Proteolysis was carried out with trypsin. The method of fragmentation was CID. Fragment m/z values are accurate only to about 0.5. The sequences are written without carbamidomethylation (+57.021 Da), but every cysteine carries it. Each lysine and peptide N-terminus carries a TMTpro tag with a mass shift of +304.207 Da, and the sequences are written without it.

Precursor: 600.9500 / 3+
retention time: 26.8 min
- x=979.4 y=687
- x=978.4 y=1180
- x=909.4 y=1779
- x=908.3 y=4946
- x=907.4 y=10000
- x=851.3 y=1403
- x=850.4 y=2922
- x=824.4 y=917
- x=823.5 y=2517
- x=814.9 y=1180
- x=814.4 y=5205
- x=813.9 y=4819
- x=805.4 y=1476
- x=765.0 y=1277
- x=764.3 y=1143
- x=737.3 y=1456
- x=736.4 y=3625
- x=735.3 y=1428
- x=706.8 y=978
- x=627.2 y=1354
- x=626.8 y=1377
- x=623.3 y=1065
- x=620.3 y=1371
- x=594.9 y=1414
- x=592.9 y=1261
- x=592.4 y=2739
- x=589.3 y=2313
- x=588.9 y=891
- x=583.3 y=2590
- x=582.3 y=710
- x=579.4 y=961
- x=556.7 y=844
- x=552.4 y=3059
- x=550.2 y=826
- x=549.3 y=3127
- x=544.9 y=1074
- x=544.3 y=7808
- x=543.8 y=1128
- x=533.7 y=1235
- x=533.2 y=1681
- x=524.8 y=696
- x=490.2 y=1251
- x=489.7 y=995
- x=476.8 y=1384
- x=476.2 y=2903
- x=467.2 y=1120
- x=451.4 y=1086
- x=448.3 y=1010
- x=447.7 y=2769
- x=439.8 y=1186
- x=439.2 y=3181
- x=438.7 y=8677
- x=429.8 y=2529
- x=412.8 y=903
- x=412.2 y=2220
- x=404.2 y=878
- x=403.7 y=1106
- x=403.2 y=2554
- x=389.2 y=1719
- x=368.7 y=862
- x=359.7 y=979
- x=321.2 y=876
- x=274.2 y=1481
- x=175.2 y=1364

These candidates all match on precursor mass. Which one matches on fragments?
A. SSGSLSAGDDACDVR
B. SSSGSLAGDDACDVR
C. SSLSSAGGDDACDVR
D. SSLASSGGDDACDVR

A, that is, SSGSLSAGDDACDVR. Matched b and y ions per candidate: 15 for A, 13 for B, 9 for C and 9 for D.

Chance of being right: 99%
Labelled peaks: 175.2 = y1 +R | 274.2 = y2 +V | 389.2 = y3 +D | 549.3 = y4 +C | 620.3 = y5 +A | 735.3 = y6 +D | 850.4 = y7 +D | 907.4 = y8 +G | 978.4 = y9 +A | 490.2 = y9(2+) | 533.2 = y10(2+) +S | 623.3 = b4 | 736.4 = b5 +L | 823.5 = b6 +S | 447.7 = b7(2+) +A | 476.2 = b8(2+) +G | 626.8 = b11(2+) +DDA | 706.8 = b12(2+) +C | 764.3 = b13(2+) +D | 814.4 = b14(2+) +V | 438.7 = b7-H2O(2+) | 582.3 = b10-H2O(2+) | 451.4 = a2 | 550.2 = y4 M+1 | 737.3 = b5 M+1 | 824.4 = b6 M+1 | 851.3 = y7 M+1 | 908.3 = y8 M+1 | 979.4 = y9 M+1